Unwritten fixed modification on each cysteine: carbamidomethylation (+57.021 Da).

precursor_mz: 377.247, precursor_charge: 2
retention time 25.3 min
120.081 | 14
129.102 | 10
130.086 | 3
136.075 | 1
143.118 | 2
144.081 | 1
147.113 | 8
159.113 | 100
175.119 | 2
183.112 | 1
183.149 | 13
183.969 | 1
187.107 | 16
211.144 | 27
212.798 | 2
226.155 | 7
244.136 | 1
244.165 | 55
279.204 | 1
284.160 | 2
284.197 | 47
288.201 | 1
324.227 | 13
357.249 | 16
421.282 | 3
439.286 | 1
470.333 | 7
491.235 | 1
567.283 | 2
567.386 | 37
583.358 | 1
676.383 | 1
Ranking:
  SVPLLPK, probability 99%
Observed mass: 752.479 Da
Order taken from the database: S1-V2
Interpreted peaks: 159.113 is a2, 244.165 is y2, 284.197 is y5^2, 567.386 is y5, 211.144 is int PL, 187.107 is b2, 357.249 is y3, 183.149 is int PL-CO, 324.227 is int PLL, 129.102 is y1-H2O, 147.113 is y1, 226.155 is y2-H2O, 470.333 is y4, 130.086 is y1-NH3, 421.282 is int PLLP, 284.160 is b3

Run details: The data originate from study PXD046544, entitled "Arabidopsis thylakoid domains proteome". The origin of the sample is Arabidopsis thaliana. Sample details: strain: Col-0; genotype: wild type; material: thylakoid stroma lamellae fraction. Digestion was done with trypsin. The measurements used Q Exactive as the mass spectrometer and HCD for fragmentation.